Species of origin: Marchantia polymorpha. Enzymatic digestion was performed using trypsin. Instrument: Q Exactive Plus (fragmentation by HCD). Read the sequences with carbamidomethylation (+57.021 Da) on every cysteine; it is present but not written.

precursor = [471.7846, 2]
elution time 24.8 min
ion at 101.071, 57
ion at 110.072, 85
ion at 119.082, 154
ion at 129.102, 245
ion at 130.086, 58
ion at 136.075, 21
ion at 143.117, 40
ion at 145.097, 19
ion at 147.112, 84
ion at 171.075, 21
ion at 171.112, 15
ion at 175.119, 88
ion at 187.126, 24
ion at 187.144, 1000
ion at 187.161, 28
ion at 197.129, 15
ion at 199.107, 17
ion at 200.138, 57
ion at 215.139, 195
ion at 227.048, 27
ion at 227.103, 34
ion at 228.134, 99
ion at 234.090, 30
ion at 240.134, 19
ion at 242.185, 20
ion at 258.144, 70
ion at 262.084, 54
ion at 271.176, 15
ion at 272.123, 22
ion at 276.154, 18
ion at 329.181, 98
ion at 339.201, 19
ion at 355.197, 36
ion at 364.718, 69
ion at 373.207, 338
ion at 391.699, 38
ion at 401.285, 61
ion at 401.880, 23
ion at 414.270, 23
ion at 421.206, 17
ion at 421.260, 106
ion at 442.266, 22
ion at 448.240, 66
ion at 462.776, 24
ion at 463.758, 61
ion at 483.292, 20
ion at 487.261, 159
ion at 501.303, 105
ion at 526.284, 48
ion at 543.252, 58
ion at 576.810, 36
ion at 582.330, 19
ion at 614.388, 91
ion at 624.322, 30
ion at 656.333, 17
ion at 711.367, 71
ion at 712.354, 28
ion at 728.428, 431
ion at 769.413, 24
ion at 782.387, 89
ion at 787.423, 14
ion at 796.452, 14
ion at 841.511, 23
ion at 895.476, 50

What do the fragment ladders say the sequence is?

Precursor m/z = 471.7846, charge = 2+, neutral mass = 941.555 Da.

y-ion series, C-terminus onward, starting at 19.018 (water plus a proton):
y1 147.112: +128.094 = K
y2 276.154: +129.042 = E
y3 373.207: +97.053 = P
y4 501.303: +128.096 = K
y5 614.388: +113.085 = L/I
y6 728.428: +114.040 = N
y7 841.511: +113.083 = L/I
From the last y ion up to MH+: 101.05 = T

b series, read from the N-terminus, beginning at a proton (1.007):
b2 215.139: +214.132 = a gap that fits L/I + T (order open)
b3 329.181: +114.042 = N
b4 442.266: +113.085 = L/I
b? 796.452: +354.186 = a gap that this step does not resolve
The last b ion falls 128.10 short of MH+ minus water, which corresponds to K

Matched to TLNLKPEK, 941.555 Da calc. These steps cannot tell L from I.

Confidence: high
Ions assigned: [(129.102, "y_1-H2O"), (130.086, "y_1-NH3"), (147.112, "y_1"), (187.144, "a_2"), (197.129, "b_2-H2O"), (199.107, "int(PE-CO)"), (200.138, "int(LN-CO)"), (215.139, "b_2"), (227.103, "int(PE)"), (228.134, "int(LN)"), (242.185, "int(LK)"), (258.144, "y_2-H2O"), (276.154, "y_2"), (329.181, "b_3"), (355.197, "y_3-H2O"), (364.718, "y_6²⁺"), (373.207, "y_3"), (414.270, "a_4"), (421.260, "y_7²⁺"), (442.266, "b_4"), (462.776, "parent-H2O²⁺"), (483.292, "y_4-H2O"), (501.303, "y_4"), (614.388, "y_5"), (728.428, "y_6"), (796.452, "b_7"), (841.511, "y_7")]